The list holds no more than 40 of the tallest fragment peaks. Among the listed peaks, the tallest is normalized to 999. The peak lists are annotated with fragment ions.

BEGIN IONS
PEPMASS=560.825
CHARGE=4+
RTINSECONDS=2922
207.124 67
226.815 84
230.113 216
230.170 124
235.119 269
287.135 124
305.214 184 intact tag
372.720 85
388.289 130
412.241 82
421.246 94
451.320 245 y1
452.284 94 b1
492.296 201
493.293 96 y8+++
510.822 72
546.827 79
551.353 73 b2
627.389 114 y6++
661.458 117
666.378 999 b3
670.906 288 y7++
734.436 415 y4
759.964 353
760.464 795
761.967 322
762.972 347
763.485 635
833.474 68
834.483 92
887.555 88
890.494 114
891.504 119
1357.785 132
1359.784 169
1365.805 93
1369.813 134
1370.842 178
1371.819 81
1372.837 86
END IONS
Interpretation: [+304.2071]-FVDPHSSK[+304.2071]PADK[+304.2071] (confidence 99%)
Explained intensity: 31%
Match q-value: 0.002
Taxon: Bdellovibrio bacteriovorus
Precursor neutral mass: 2239.271 Da

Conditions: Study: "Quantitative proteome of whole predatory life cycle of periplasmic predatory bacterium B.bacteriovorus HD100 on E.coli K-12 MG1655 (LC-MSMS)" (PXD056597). Sample: Bdellovibrio bacteriovorus HD100. The sample: strain: HD100 and K-12 MG1655; material: cell pellet; genotype: wild type; medium: Ca/HEPES buffer. Enzymatic digestion was performed using trypsin. MS instrument: Orbitrap Fusion Lumos.